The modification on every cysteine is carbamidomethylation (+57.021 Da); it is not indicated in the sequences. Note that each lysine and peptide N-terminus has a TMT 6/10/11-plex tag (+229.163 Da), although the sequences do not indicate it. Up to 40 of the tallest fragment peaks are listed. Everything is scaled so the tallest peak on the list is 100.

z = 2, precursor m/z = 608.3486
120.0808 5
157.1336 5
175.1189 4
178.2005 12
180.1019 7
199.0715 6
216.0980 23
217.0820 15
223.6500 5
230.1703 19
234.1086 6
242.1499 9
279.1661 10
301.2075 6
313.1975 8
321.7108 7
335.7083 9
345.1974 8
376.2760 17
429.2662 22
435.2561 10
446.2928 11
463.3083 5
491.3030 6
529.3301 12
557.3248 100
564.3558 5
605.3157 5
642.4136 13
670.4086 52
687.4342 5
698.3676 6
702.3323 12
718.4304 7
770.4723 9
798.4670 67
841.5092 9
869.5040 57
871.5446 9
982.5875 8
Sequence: AQQIQALQS, probability 0.99
Calculated monoisotopic mass: 1214.6822 Da | Error: +0.4 ppm | Intensity explained: 70% | Protein: Fibrinogen alpha chain (Fga, E9PV24) | Organism: Mus musculus | Measured neutral mass: 1214.683 Da | Order not shown by the fragments: Q8-S9
Fragment assignments:
- y2, 234.11
- b1, 301.21
- b2, 429.27
- b3, 557.32
- b4, 670.41
- b5, 798.47
- b6, 869.50
- b7, 982.59
- y2-H2O, 216.10
- y2-NH3, 217.08
- a3, 529.33
- a4, 642.41
- a5, 770.47
- a6, 841.51
- int QI, 242.15
- intact tag, 230.17

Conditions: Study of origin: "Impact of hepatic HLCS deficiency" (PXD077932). The sample was obtained from Mus musculus. Study of how liver-specific loss of the biotin ligase Hlcs, which removes all biotin-dependent carboxylation, changes the liver proteome. Livers of 24 h fasted Hlcs floxed mice injected with eGFP (control) or iCre virus were pooled in one TMT 10-plex set and fractionated into 24 fractions. Recorded for this sample: run type: fraction series; material: liver; genotype: Hlcs floxed; time: 24 h fasted; tmt mix: eGFP-injected control and iCre-injected Hlcs liver knockout; fraction: 16. Protease for the digest: trypsin. Instrument and fragmentation method: Orbitrap Fusion Lumos, HCD.